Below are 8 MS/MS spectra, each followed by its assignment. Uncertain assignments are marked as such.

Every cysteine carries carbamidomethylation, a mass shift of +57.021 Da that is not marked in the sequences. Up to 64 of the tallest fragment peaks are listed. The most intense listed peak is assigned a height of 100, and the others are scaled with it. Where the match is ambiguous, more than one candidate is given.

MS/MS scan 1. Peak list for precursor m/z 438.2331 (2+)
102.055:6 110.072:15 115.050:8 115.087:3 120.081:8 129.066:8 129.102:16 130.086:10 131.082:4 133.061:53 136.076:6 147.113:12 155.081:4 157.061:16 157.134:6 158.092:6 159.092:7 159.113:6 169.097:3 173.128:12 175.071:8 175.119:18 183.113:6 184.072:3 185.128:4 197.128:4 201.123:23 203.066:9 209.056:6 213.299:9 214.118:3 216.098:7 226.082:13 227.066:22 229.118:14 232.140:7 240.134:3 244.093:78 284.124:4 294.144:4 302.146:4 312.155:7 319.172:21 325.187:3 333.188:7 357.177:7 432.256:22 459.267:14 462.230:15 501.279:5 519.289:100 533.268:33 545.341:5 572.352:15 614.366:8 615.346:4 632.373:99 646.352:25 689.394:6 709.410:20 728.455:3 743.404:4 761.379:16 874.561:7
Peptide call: LDIAEASR isolated at M+1 (prob. 0.90)
Fragment annotation: 175.119 = y1; 333.188 = y3; 462.230 = y4; 533.268 = y5; 646.352 = y6; 761.379 = y7; 229.118 = b2; 158.092 = y1-NH3; 201.123 = a2; 102.055 = E immonium
Another precursor seems to contribute: DQLSLSGR, charge 2, m/z 438.23; its peaks: 232.140 = y2; 244.093 = b2; 319.172 = y3; 357.177 = b3; 432.256 = y4; 519.289 = y5; 632.373 = y6

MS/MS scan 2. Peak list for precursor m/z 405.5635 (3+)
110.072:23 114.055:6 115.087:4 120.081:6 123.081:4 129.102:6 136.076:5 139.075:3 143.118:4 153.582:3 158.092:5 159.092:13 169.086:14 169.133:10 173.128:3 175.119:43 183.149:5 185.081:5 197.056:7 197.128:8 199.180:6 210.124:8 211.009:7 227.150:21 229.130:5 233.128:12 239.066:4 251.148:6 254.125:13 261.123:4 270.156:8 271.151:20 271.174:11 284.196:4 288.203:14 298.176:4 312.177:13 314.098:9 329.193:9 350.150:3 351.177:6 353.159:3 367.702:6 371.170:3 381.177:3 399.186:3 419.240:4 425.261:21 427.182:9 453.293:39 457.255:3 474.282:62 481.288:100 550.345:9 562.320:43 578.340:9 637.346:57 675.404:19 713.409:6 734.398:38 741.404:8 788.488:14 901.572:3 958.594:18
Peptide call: NRPIPYWIR (prob. 0.99)
Precursor error: -2.7 ppm
Fragment annotation: 175.119 = y1; 288.203 = y2; 474.282 = y3; 637.346 = y4; 734.398 = y5; 367.702 = y5²⁺; 271.151 = b2; 481.288 = b4; 578.340 = b5; 741.404 = b6; 158.092 = y1-NH3; 271.174 = y2-NH3; 457.255 = y3-NH3; 229.130 = y3-NH3²⁺; 254.125 = b2-NH3; 351.177 = b3-NH3; 453.293 = a4; 550.345 = a5; 713.409 = a6; 233.128 = int PY-CO; 261.123 = int PY; 350.150 = int YW; 136.076 = Y immonium; 159.092 = W immonium

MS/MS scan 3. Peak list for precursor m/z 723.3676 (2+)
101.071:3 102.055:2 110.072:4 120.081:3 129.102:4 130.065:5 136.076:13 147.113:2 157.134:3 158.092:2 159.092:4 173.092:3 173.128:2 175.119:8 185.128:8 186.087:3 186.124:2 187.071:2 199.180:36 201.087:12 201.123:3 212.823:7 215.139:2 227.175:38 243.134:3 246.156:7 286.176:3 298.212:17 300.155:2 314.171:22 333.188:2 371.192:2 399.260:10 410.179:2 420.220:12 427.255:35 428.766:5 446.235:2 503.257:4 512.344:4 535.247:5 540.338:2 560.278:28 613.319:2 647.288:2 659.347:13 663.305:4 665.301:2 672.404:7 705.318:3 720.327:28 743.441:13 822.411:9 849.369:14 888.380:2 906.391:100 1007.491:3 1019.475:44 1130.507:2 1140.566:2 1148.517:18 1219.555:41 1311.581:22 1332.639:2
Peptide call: ILAEGEKW(diox)ENPK (prob. 0.80)
Fragment annotation: 147.113 = y1; 705.318 = y5; 1019.475 = y8; 1148.517 = y9; 1219.555 = y10; 1332.639 = y11; 227.175 = b2; 298.212 = b3; 427.255 = b4; 613.319 = b6; 129.102 = y1-H2O; 1130.507 = y9-H2O; 199.180 = a2; 399.260 = a4; 314.171 = int LAE; 371.192 = int LAEG; 102.055 = E immonium; 159.092 = W immonium

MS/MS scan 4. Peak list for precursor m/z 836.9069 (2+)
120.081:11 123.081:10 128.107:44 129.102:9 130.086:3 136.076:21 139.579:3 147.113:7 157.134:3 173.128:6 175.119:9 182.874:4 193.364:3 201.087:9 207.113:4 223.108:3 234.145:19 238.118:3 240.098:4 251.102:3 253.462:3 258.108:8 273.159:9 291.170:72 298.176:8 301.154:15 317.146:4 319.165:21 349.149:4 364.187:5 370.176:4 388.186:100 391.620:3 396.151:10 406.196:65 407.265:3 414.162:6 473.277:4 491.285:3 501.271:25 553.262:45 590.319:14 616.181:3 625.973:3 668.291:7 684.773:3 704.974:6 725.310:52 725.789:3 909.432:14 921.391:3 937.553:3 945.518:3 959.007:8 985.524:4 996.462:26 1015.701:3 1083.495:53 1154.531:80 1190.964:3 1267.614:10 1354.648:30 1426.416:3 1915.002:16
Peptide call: (ac)-LYSIASSALGDFGDSK (prob. 0.85)
Precursor error: +0.0 ppm
Fragment annotation: 147.113 = y1; 234.145 = y2; 553.262 = y5; 668.291 = y6; 725.310 = y7; 909.432 = y9; 996.462 = y10; 1083.495 = y11; 1154.531 = y12; 1354.648 = y14; 319.165 = b2; 406.196 = b3; 590.319 = b5; 1267.614 = b12; 129.102 = y1-H2O; 130.086 = y1-NH3; 301.154 = b2-H2O; 388.186 = b3-H2O; 501.271 = b4-H2O; 128.107 = a1; 291.170 = a2; 223.108 = int YS-CO; 251.102 = int YS; 317.146 = int ASSA; 364.187 = int YSI; 120.081 = F immonium; 136.076 = Y immonium

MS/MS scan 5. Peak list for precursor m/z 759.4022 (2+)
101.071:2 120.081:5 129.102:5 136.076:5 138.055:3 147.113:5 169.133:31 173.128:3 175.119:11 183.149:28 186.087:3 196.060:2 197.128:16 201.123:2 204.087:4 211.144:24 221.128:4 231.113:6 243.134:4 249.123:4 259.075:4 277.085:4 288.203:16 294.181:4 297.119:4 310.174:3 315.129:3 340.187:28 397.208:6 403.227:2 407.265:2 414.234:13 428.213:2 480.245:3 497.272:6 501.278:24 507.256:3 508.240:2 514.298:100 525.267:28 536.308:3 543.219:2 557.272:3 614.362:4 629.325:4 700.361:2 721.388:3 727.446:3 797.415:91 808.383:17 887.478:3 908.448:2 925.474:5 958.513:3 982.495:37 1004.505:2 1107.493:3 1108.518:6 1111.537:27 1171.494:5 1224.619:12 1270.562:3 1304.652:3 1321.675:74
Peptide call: PVPLEGQPADPELR (prob. 0.99)
Precursor error: +0.8 ppm
Fragment annotation: 175.119 = y1; 288.203 = y2; 514.298 = y4; 629.325 = y5; 700.361 = y6; 797.415 = y7; 925.474 = y8; 982.495 = y9; 1111.537 = y10; 1224.619 = y11; 1321.675 = y12; 197.128 = b2; 294.181 = b3; 407.265 = b4; 536.308 = b5; 721.388 = b7; 1004.505 = b10; 497.272 = y4-NH3; 908.448 = y8-NH3; 1304.652 = y12-NH3; 169.133 = a2; 183.149 = int PL-CO; 186.087 = int GQ; 211.144 = int PL; 243.134 = int LE; 297.119 = int EGQ-H2O; 315.129 = int EGQ; 340.187 = int PLE; 397.208 = int PLEG; 428.213 = int LEGQ; 525.267 = int PLEGQ; 101.071 = Q immonium

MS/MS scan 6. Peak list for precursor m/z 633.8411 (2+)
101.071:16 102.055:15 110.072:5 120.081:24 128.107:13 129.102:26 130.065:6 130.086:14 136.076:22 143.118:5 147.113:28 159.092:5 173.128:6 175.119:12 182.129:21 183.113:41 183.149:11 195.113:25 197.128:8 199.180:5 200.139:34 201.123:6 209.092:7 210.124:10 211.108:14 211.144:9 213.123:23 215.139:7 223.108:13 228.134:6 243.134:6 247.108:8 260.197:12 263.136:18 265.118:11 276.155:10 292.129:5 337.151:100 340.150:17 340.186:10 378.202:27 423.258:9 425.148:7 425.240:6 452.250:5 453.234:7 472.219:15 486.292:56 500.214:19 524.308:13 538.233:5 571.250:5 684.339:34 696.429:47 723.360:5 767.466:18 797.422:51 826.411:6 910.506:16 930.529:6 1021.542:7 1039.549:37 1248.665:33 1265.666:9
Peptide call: QVEILCTYLK (prob. 0.90)
Precursor error: -1.0 ppm
Fragment annotation: 147.113 = y1; 260.197 = y2; 423.258 = y3; 524.308 = y4; 684.339 = y5; 797.422 = y6; 910.506 = y7; 1039.549 = y8; 228.134 = b2; 129.102 = y1-H2O; 130.086 = y1-NH3; 1021.542 = y8-H2O; 210.124 = b2-H2O; 211.108 = b2-NH3; 340.150 = b3-NH3; 452.250 = b4-H2O; 453.234 = b4-NH3; 826.411 = b7-H2O; 101.071 = a1; 200.139 = a2; 378.202 = int TYL; 425.148 = int CTY; 538.233 = int LCTY; 102.055 = E immonium; 136.076 = Y immonium

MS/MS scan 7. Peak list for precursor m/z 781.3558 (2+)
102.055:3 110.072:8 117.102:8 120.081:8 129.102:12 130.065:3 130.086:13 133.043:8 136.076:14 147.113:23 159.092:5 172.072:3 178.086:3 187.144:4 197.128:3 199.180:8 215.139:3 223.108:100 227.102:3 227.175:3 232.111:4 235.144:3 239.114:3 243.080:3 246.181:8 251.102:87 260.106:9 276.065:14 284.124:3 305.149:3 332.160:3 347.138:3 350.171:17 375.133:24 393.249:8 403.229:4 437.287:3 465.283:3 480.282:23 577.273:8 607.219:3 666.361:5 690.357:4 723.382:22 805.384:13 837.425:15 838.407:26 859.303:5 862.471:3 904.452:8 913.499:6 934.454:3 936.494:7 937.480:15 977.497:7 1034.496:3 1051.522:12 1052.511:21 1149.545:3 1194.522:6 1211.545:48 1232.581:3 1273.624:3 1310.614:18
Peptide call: SYVCDVNGWSFVK isolated at M+1 (prob. 0.85)
Fragment annotation: 147.113 = y1; 246.181 = y2; 393.249 = y3; 480.282 = y4; 666.361 = y5; 723.382 = y6; 837.425 = y7; 936.494 = y8; 1051.522 = y9; 1211.545 = y10; 1310.614 = y11; 251.102 = b2; 350.171 = b3; 129.102 = y1-H2O; 130.086 = y1-NH3; 1034.496 = y9-NH3; 1194.522 = y10-NH3; 332.160 = b3-H2O; 607.219 = b5-H2O; 223.108 = a2; 172.072 = int NG; 232.111 = int VC-CO; 260.106 = int VC; 276.065 = int CD; 375.133 = int VCD; 120.081 = F immonium; 133.043 = C(cam) immonium; 136.076 = Y immonium; 159.092 = W immonium

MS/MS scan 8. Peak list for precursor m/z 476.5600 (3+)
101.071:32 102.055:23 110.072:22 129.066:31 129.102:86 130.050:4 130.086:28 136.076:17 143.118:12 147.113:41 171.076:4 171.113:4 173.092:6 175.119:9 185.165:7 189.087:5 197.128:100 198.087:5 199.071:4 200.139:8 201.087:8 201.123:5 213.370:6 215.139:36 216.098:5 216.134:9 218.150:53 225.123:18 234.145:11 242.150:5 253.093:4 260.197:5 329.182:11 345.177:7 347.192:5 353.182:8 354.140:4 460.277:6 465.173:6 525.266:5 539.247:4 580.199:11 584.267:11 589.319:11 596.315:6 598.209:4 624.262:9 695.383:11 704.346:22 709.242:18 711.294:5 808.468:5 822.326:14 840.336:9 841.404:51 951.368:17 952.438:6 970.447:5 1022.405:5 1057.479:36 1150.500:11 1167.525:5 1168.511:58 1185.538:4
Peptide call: EIQSQ(deam)HDELEAK (prob. 0.98)
Precursor error: +0.4 ppm
Fragment annotation: 147.113 = y1; 218.150 = y2; 347.192 = y3; 460.277 = y4; 589.319 = y5; 704.346 = y6; 841.404 = y7; 970.447 = y8; 1057.479 = y9; 1185.538 = y10; 129.102 = y1-H2O; 130.086 = y1-NH3; 200.139 = y2-H2O; 201.123 = y2-NH3; 329.182 = y3-H2O; 952.438 = y8-H2O; 1167.525 = y10-H2O; 1168.511 = y10-NH3; 584.267 = y10-H2O²⁺; 225.123 = b2-H2O; 353.182 = b3-H2O; 822.326 = b7-NH3; 951.368 = b8-NH3; 102.055 = a1; 215.139 = a2; 173.092 = int EA-CO; 198.087 = int QS-H2O; 201.087 = int EA; 216.098 = int QS; 242.150 = int IQ; 253.093 = int HD; 354.140 = int SQ(deam)H; 101.071 = Q immonium; 110.072 = H immonium

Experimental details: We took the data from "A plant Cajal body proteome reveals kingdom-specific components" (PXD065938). Derived from Nicotiana benthamiana. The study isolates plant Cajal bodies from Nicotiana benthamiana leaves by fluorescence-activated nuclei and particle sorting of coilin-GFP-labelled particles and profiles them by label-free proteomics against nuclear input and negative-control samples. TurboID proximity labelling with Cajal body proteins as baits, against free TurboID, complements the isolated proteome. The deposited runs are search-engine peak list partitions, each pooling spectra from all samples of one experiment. Digestion: trypsin. Where isotope peaks gave a fragment's charge, it was converted to its singly charged m/z.